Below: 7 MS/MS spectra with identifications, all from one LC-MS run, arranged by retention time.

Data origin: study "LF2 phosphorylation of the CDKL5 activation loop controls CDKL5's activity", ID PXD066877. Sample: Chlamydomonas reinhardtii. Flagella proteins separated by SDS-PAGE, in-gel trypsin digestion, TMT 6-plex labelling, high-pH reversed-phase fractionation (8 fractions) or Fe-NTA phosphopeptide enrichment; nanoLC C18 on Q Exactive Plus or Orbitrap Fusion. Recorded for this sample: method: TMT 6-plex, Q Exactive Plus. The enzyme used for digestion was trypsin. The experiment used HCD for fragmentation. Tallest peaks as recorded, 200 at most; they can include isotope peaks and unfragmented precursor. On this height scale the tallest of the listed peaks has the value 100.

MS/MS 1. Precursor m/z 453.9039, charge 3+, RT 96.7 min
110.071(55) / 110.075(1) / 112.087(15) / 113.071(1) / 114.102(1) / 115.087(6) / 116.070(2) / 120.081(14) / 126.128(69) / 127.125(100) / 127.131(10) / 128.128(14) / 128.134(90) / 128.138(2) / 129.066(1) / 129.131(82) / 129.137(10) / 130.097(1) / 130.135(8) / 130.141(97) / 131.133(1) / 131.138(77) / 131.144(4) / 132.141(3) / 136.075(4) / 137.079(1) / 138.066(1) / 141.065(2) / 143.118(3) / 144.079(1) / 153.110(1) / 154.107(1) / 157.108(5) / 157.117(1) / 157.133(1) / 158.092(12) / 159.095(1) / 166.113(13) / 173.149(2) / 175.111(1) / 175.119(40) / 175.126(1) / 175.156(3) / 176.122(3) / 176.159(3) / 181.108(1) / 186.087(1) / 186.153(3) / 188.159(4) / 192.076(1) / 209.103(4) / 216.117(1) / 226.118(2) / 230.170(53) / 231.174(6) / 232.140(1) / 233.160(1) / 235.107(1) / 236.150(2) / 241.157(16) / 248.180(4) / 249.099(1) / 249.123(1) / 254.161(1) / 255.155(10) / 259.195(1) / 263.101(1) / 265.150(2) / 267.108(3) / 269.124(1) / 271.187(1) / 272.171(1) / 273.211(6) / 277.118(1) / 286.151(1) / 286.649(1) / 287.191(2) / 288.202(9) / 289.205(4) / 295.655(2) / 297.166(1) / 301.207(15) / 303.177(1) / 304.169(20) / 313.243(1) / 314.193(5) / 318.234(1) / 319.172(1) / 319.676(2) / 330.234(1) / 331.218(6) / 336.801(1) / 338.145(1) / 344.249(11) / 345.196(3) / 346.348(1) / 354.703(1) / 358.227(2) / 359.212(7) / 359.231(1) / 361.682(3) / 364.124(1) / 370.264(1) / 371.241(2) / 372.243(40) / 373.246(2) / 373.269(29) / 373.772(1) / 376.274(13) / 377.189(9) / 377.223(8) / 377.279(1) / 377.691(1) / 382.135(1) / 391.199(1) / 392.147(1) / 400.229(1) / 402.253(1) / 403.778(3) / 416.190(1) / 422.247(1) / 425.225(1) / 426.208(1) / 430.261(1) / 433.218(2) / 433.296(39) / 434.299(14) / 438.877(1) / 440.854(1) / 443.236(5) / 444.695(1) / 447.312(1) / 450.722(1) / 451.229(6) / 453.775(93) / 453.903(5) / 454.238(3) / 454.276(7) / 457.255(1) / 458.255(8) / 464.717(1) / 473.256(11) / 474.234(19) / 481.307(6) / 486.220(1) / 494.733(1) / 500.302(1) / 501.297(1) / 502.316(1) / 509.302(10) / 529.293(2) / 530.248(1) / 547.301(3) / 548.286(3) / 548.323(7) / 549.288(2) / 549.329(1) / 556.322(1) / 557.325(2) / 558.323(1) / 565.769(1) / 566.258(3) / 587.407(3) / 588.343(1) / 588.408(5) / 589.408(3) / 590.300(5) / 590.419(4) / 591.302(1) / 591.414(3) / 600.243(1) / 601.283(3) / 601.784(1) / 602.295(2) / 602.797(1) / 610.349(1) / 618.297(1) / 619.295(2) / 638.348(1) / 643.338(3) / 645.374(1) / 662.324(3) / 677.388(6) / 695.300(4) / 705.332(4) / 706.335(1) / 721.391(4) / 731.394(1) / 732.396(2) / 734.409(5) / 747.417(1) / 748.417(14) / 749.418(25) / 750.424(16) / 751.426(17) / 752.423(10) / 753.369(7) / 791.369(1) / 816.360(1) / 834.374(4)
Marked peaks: y1 +R at 175.119; y2 +R at 331.218; y2++ at 166.113; y4++ +FE at 304.169; y5++ +D at 361.682; y7++ +HE at 494.733; y8++ +A at 530.248; b1 +[+229.1629]-A at 301.207; b2 +A at 372.243; b3 +H at 509.302; b3++ at 255.155; b4 +E at 638.348; b4++ at 319.676; b5 +D at 753.369; b5++ at 377.189; b6++ +F at 450.722; y1-H2O at 157.108; y1-NH3 at 158.092; y2-NH3 at 314.193; y3-NH3 at 443.236; y4-NH3 at 590.300; y4-NH3++ at 295.655; y5-NH3 at 705.332; y6-NH3 at 834.374; y7-NH3++ at 486.220; a1 at 273.211; a2 at 344.249; a3 at 481.307; a4 at 610.349; precursor+++ at 453.903; int. AH-CO at 181.108; int. AH at 209.103; int. DF-CO at 235.107; int. HE-H2O at 249.099; int. FE-CO at 249.123; int. DF at 263.101; int. HE at 267.108; int. FE at 277.118; int. ER at 286.151; int. AHE at 338.145; int. HED-H2O at 364.124; int. HED at 382.135; int. EDF at 392.147; int. FER at 433.218; imm. H at 110.071; imm. R-NH3 at 112.087; imm. F at 120.081; cleaved tag at 230.170; reporter ion at 126.128; reporter ion at 127.125; reporter ion at 127.131; reporter ion at 128.128; reporter ion at 128.134; reporter ion at 128.138; reporter ion at 129.131; reporter ion at 129.137; reporter ion at 130.135; reporter ion at 130.141; reporter ion at 131.133; reporter ion at 131.138; reporter ion at 131.144; reporter ion isotope at 132.141; y1-NH3 isotope at 159.095; y1 isotope at 176.122; cleaved tag isotope at 231.174; b2 isotope at 373.246; b5++ isotope at 377.691; precursor+++ isotope at 454.238; y4-NH3 isotope at 591.302; y5-NH3 isotope at 706.335
Best candidate: [+229.1629]-AAHEDFERR, secure
Error: +0.3 ppm | Bond coverage: 8 of 8 | Residues the ladder does not order: none

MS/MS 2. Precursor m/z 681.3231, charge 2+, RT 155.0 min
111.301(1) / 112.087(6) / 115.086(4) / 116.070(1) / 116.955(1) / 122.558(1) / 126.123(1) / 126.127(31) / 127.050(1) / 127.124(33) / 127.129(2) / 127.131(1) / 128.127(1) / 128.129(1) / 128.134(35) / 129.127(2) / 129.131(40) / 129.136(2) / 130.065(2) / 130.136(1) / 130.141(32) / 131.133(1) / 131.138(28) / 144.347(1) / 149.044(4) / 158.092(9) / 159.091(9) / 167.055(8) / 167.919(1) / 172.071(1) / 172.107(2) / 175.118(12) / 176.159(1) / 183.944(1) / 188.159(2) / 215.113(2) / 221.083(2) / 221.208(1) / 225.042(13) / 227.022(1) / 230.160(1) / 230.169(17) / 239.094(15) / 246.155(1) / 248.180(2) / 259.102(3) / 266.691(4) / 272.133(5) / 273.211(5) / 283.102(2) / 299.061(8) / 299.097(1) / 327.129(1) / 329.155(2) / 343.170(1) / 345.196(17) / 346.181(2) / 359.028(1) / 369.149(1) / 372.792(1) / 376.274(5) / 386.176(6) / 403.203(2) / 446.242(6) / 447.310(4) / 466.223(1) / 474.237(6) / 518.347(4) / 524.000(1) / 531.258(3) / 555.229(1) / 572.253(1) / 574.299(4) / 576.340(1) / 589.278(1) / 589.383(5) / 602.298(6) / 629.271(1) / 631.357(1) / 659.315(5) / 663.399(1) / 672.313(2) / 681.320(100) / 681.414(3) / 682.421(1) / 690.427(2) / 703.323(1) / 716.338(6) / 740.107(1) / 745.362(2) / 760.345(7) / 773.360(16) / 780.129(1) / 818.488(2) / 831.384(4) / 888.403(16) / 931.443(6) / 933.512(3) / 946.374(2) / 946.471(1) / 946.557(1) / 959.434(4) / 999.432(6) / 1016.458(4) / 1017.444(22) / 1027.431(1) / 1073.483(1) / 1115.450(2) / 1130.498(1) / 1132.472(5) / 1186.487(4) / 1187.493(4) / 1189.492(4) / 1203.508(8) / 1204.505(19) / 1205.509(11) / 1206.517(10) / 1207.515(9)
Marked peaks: y1 +R at 175.118; y4 +GGG at 346.181; y5 +G at 403.203; y6 +W at 589.278; y8 +GG at 703.323; y9 +G at 760.345; y10 +A at 831.384; y11 +G at 888.403; y12 +E at 1017.444; b1 +[+229.1629]-D at 345.196; b2 +E at 474.237; b3 +G at 531.258; b4 +A at 602.298; b5 +G at 659.315; b6 +G at 716.338; b7 +G at 773.360; b8 +W at 959.434; b9 +G at 1016.458; b10 +G at 1073.483; b11 +G at 1130.498; y1-NH3 at 158.092; y2-NH3 at 215.113; y3-NH3 at 272.133; y4-NH3 at 329.155; y5-NH3 at 386.176; y6-NH3 at 572.253; y7-NH3 at 629.271; y12-H2O at 999.432; a2 at 446.242; a4 at 574.299; a7 at 745.362; a8 at 931.443; precursor-H2O++ at 672.313; precursor++ at 681.320; int. GGG at 172.071; imm. R-NH3 at 112.087; imm. W at 159.091; cleaved tag at 230.169; reporter ion at 126.123; reporter ion at 126.127; reporter ion at 127.124; reporter ion at 127.129; reporter ion at 127.131; reporter ion at 128.127; reporter ion at 128.129; reporter ion at 128.134; reporter ion at 129.127; reporter ion at 129.131; reporter ion at 129.136; reporter ion at 130.136; reporter ion at 130.141; reporter ion at 131.133; reporter ion at 131.138
Best candidate: [+229.1629]-DEGAGGGWGGGGR, secure
Error: -0.5 ppm | Bond coverage: 12 of 12 | Residues the ladder does not order: none

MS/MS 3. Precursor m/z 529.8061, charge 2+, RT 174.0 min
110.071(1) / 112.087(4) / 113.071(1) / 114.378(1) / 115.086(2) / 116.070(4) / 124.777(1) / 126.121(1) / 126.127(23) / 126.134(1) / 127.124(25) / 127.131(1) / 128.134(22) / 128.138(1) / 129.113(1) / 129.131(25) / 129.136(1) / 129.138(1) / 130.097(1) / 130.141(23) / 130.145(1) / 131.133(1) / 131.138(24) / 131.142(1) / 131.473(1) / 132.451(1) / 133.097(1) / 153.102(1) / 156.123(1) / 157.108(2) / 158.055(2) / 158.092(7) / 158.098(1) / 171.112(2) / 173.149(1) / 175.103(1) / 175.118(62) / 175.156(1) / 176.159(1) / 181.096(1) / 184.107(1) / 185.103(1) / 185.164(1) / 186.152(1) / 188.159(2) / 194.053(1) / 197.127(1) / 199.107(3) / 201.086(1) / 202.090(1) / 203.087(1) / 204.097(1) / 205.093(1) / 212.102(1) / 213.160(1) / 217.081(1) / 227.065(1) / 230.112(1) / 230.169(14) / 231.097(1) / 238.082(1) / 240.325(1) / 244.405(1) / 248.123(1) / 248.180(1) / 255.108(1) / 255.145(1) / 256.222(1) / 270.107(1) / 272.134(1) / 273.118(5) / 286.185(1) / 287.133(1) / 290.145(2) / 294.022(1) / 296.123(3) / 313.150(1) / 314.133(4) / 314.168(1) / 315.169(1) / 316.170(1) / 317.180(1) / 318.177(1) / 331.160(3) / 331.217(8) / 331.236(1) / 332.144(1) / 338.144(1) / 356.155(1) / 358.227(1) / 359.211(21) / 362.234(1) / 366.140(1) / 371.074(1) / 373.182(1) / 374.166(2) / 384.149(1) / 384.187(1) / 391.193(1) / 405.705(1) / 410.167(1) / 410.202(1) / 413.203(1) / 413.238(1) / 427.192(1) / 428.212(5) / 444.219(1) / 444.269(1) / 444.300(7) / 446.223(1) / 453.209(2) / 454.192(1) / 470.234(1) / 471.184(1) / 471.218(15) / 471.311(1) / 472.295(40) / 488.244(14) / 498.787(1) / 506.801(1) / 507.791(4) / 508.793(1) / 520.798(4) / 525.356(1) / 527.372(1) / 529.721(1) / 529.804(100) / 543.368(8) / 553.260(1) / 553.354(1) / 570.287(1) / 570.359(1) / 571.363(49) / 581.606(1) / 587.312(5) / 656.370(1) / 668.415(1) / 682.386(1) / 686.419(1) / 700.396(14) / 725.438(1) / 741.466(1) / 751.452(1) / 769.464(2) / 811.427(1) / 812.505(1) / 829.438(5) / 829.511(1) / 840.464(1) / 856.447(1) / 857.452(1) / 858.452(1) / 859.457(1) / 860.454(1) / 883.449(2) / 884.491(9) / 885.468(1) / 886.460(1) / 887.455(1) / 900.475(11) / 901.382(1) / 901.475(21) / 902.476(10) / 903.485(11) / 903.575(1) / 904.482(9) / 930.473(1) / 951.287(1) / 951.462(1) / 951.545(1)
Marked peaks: y1 +R at 175.118; y2 +D at 290.145; y3 +T at 391.193; y4 +P at 488.244; y5 +V at 587.312; y6 +L at 700.396; b1 +[+229.1629]-E at 359.211; b2 +L at 472.295; b3 +V at 571.363; b4 +P at 668.415; b5 +T at 769.464; b6 +D at 884.491; y1-H2O at 157.108; y1-NH3 at 158.092; y2-H2O at 272.134; y2-NH3 at 273.118; y3-H2O at 373.182; y3-NH3 at 374.166; y4-H2O at 470.234; y4-NH3 at 471.218; y5-NH3 at 570.287; y6-H2O at 682.386; b3-H2O at 553.354; b5-H2O at 751.452; a1 at 331.217; a2 at 444.300; a3 at 543.368; a5 at 741.466; precursor-H2O++ at 520.798; precursor++ at 529.804; int. PT-CO at 171.112; int. PT-H2O at 181.096; int. LV-CO at 185.164; int. VP at 197.127; int. PT at 199.107; int. LV at 213.160; int. TD at 217.081; int. PTD-H2O at 296.123; int. PTD at 314.133; int. VPTD at 413.203; imm. R-NH3 at 112.087; imm. R at 129.113; cleaved tag at 230.169; reporter ion at 126.121; reporter ion at 126.127; reporter ion at 126.134; reporter ion at 127.124; reporter ion at 127.131; reporter ion at 128.134; reporter ion at 128.138; reporter ion at 129.131; reporter ion at 129.136; reporter ion at 129.138; reporter ion at 130.141; reporter ion at 130.145; reporter ion at 131.133; reporter ion at 131.138; reporter ion at 131.142
Best candidate: [+229.1629]-ELVPTDR, secure
Error: +0.6 ppm | Bond coverage: 6 of 6 | Residues the ladder does not order: none

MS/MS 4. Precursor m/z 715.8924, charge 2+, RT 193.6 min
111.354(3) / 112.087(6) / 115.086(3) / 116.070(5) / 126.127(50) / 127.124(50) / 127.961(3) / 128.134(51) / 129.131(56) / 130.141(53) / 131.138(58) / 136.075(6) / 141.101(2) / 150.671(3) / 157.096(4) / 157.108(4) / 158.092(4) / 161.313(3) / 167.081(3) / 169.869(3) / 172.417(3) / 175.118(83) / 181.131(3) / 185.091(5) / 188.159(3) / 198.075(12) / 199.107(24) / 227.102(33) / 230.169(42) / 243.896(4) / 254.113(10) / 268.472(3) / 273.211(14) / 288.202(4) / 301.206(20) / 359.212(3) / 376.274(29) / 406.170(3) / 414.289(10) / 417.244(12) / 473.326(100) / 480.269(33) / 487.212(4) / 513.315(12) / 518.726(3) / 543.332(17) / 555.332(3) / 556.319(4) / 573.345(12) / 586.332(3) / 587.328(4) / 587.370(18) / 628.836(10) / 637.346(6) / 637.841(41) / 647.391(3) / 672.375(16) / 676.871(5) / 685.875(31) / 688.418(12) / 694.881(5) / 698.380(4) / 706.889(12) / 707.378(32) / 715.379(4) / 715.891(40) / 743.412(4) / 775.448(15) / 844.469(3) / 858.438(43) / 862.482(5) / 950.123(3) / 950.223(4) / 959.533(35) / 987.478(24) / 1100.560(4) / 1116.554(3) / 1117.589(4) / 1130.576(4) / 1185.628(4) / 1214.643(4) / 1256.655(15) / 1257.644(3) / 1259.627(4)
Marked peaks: y1 +R at 175.118; y4 +ELR at 573.345; y9 at 1130.576; b1 +[+229.1629]-A at 301.206; b2 +L at 414.289; b3 +E at 543.332; b4 +E at 672.375; b5 +A at 743.412; b6 +D at 858.438; b7 +E at 987.478; b8 +L at 1100.560; b9 +R at 1256.655; b9++ at 628.836; y1-H2O at 157.108; y1-NH3 at 158.092; y4-H2O at 555.332; y4-NH3 at 556.319; a1 at 273.211; precursor-H2O++ at 706.889; precursor-NH3++ at 707.378; precursor++ at 715.891; imm. R-NH3 at 112.087; cleaved tag at 230.169; reporter ion at 126.127; reporter ion at 127.124; reporter ion at 128.134; reporter ion at 129.131; reporter ion at 130.141; reporter ion at 131.138
Best candidate: [+229.1629]-ALEEADELRR, secure
Error: -1.8 ppm | Bond coverage: 9 of 9 | Residues the ladder does not order: none

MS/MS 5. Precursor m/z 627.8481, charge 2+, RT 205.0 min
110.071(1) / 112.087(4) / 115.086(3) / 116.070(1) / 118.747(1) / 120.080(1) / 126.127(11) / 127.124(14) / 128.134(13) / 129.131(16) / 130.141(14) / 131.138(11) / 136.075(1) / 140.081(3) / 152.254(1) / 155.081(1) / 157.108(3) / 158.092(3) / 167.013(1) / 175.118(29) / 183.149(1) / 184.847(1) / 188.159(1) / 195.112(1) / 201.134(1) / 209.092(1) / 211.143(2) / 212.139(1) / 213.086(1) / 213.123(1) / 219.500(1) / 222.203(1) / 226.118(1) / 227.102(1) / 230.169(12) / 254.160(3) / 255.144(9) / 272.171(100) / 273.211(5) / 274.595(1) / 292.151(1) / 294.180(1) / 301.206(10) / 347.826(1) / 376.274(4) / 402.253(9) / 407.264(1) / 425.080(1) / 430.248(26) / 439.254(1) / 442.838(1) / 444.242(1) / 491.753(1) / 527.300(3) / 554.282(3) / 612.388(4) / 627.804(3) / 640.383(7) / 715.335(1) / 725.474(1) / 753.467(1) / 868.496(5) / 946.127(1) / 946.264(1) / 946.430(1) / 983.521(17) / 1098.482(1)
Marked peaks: y1 +R at 175.118; y2 +P at 272.171; b1 +[+229.1629]-A at 301.206; b2 +E at 430.248; b3 +P at 527.300; b4 +L at 640.383; b5 +I at 753.467; b6 +D at 868.496; b7 +D at 983.521; y1-H2O at 157.108; y1-NH3 at 158.092; y2-H2O at 254.160; y2-NH3 at 255.144; a1 at 273.211; a2 at 402.253; a4 at 612.388; a5 at 725.474; int. PL-CO at 183.149; int. EP-H2O at 209.092; int. PL at 211.143; int. DP at 213.086; int. EP at 227.102; int. PLID at 439.254; int. PLIDD at 554.282; imm. R-NH3 at 112.087; cleaved tag at 230.169; reporter ion at 126.127; reporter ion at 127.124; reporter ion at 128.134; reporter ion at 129.131; reporter ion at 130.141; reporter ion at 131.138
Best candidate: [+229.1629]-AEPLIDDPR, secure
Error: -0.2 ppm | Bond coverage: 8 of 8 | Residues the ladder does not order: none

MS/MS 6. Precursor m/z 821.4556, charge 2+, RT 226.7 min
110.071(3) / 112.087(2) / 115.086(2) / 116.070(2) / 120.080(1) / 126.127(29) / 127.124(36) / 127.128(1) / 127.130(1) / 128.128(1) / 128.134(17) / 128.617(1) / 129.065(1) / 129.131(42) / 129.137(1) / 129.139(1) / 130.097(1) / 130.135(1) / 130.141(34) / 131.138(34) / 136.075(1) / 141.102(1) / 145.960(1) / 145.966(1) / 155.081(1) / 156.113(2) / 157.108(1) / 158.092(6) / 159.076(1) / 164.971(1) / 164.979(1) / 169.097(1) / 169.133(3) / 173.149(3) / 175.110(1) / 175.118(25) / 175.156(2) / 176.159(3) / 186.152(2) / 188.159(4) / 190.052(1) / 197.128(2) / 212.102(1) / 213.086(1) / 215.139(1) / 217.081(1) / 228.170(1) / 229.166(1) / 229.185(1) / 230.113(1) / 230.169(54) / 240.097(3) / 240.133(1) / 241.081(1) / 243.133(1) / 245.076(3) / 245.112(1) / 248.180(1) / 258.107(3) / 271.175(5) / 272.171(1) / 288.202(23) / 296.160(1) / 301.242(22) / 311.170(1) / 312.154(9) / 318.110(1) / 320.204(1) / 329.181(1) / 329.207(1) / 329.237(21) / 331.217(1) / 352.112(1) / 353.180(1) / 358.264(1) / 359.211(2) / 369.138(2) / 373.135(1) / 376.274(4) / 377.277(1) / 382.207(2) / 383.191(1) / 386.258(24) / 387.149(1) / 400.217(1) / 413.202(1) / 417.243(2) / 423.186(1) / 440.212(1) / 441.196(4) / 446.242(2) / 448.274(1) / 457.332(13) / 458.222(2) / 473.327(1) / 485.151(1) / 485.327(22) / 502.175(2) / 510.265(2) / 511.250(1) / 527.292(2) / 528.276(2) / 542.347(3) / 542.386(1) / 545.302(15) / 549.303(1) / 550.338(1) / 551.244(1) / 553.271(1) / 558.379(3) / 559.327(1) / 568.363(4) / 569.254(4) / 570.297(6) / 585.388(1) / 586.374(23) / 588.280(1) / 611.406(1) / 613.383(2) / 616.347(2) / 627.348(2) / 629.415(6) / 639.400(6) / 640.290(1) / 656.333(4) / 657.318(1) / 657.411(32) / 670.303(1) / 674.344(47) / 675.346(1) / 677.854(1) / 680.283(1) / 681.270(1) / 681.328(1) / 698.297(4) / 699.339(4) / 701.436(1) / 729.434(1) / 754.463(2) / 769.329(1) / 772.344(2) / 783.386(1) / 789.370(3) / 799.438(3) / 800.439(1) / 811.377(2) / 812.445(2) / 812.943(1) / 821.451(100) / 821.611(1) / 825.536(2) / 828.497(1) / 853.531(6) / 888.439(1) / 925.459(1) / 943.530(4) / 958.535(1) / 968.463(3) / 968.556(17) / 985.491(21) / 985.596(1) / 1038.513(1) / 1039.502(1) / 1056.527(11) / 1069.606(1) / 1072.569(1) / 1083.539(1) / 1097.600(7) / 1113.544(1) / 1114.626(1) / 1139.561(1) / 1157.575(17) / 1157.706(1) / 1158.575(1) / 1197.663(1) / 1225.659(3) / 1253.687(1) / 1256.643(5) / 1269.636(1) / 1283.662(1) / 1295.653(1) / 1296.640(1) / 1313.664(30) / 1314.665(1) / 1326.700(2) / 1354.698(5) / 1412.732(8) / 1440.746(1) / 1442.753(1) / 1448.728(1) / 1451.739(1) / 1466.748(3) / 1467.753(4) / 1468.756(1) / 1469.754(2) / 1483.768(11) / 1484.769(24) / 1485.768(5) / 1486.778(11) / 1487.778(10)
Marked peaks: y1 +R at 175.118; y2 +L at 288.202; y3 +E at 417.243; y4 +Q at 545.302; y5 +E at 674.344; y6 +D at 789.370; y7 +V at 888.439; y8 +P at 985.491; y9 +A at 1056.527; y10 +T at 1157.575; y11 +V at 1256.643; y12 +G at 1313.664; b1 +[+229.1629]-V at 329.237; b2 +G at 386.258; b3 +V at 485.327; b4 +T at 586.374; b5 +A at 657.411; b6 +P at 754.463; b7 +V at 853.531; b8 +D at 968.556; b9 +E at 1097.600; b10 +Q at 1225.659; b11 +E at 1354.698; y1-H2O at 157.108; y1-NH3 at 158.092; y2-NH3 at 271.175; y3-NH3 at 400.217; y4-H2O at 527.292; y4-NH3 at 528.276; y5-H2O at 656.333; y5-NH3 at 657.318; y6-NH3 at 772.344; y8-NH3 at 968.463; y9-H2O at 1038.513; y9-NH3 at 1039.502; y10-H2O at 1139.561; y12-H2O at 1295.653; y12-NH3 at 1296.640; b4-H2O at 568.363; b5-H2O at 639.400; a1 at 301.242; a2 at 358.264; a3 at 457.332; a4 at 558.379; a5 at 629.415; a7 at 825.536; a9 at 1069.606; a10 at 1197.663; a11 at 1326.700; precursor-H2O++ at 812.445; precursor++ at 821.451; int. AP-CO at 141.102; int. AP at 169.097; int. PV-CO at 169.133; int. PV at 197.128; int. EL-CO at 215.139; int. DE-CO at 217.081; int. EQ-CO at 230.113; int. EQ-H2O at 240.097; int. EL at 243.133; int. DE at 245.076; int. EQ at 258.107; int. PVD at 312.154; int. GVTA at 329.181; int. EQE-H2O at 369.138; int. DEQ at 373.135; int. APVD at 383.191; int. EQE at 387.149; int. PVDE at 441.196; int. DEQE at 502.175; int. PVDEQ at 569.254; int. PVDEQE at 698.297; imm. R-NH3 at 112.087; cleaved tag at 230.169; reporter ion at 126.127; reporter ion at 127.124; reporter ion at 127.128; reporter ion at 127.130; reporter ion at 128.128; reporter ion at 128.134; reporter ion at 129.131; reporter ion at 129.137; reporter ion at 129.139; reporter ion at 130.135; reporter ion at 130.141; reporter ion at 131.138; y5 isotope at 675.346; precursor-H2O++ isotope at 812.943; y10 isotope at 1158.575; y12 isotope at 1314.665
Best candidate: [+229.1629]-VGVTAPVDEQELR, secure
Error: +1.8 ppm | Bond coverage: 12 of 12 | Residues the ladder does not order: none

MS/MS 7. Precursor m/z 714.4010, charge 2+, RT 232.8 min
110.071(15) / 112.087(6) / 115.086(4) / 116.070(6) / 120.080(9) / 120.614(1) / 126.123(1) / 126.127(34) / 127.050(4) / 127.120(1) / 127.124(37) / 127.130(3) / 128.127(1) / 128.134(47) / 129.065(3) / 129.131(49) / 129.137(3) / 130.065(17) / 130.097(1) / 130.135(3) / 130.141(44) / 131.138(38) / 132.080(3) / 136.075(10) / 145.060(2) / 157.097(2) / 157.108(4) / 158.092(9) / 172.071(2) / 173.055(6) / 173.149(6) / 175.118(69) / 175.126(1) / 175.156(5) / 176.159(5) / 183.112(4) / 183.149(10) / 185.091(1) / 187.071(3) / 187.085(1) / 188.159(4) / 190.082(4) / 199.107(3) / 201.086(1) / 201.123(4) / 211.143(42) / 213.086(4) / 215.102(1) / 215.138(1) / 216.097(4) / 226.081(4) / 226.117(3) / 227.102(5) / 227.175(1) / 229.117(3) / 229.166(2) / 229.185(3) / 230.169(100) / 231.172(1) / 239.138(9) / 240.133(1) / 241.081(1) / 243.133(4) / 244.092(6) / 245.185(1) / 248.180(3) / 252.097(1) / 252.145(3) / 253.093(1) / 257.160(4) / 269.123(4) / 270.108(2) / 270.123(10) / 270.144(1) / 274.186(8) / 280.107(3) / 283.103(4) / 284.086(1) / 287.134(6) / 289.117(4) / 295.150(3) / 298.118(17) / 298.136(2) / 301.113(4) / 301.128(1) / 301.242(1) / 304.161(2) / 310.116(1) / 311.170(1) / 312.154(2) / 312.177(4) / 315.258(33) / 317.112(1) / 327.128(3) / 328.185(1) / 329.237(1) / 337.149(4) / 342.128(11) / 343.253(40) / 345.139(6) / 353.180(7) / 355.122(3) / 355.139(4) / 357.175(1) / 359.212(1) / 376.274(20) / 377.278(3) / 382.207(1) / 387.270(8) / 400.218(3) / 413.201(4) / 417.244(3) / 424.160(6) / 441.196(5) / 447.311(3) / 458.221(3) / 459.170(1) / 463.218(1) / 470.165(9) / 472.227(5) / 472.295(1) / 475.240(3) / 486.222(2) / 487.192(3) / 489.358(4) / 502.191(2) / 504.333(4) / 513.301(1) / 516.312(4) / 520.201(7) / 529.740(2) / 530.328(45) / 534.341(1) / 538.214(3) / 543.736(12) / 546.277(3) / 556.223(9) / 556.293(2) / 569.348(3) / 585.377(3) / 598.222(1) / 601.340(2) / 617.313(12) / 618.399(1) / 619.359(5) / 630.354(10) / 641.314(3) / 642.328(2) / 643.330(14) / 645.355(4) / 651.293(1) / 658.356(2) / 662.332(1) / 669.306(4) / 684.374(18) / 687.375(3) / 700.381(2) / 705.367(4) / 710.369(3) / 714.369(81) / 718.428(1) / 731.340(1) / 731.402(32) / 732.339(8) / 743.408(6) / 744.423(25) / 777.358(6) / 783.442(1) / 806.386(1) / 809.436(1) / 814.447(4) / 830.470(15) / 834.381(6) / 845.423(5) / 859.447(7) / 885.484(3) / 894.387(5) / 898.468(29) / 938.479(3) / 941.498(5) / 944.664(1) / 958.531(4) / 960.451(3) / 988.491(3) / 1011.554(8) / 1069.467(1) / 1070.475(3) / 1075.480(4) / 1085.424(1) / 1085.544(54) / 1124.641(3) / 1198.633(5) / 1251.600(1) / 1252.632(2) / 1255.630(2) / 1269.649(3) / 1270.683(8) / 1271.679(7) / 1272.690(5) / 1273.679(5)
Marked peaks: y1 +R at 175.118; y2 +E at 304.161; y3 +L at 417.244; y4 +L at 530.328; y5 +D at 645.355; y6 +V at 744.423; y7 +D at 859.447; y8 +E at 988.491; y9 +P at 1085.544; b1 +[+229.1629]-L at 343.253; b3 +PE at 569.348; b4 +D at 684.374; b5 +V at 783.442; b6 +D at 898.468; b7 +L at 1011.554; b8 +L at 1124.641; y1-H2O at 157.108; y1-NH3 at 158.092; y2-NH3 at 287.134; y3-NH3 at 400.218; y4-NH3 at 513.301; a1 at 315.258; int. VDL at 328.185; int. PED at 342.128; int. PEDV at 441.196; int. EDVD at 459.170; int. PEDVD at 556.223; int. PEDVDL at 669.306; imm. R-NH3 at 112.087; cleaved tag at 230.169; reporter ion at 126.123; reporter ion at 126.127; reporter ion at 127.120; reporter ion at 127.124; reporter ion at 127.130; reporter ion at 128.127; reporter ion at 128.134; reporter ion at 129.131; reporter ion at 129.137; reporter ion at 130.135; reporter ion at 130.141; reporter ion at 131.138; cleaved tag isotope at 231.172
Best candidate: [+229.1629]-LPEDVDLLER, secure
Error: +0.3 ppm | Bond coverage: 9 of 9 | Residues the ladder does not order: none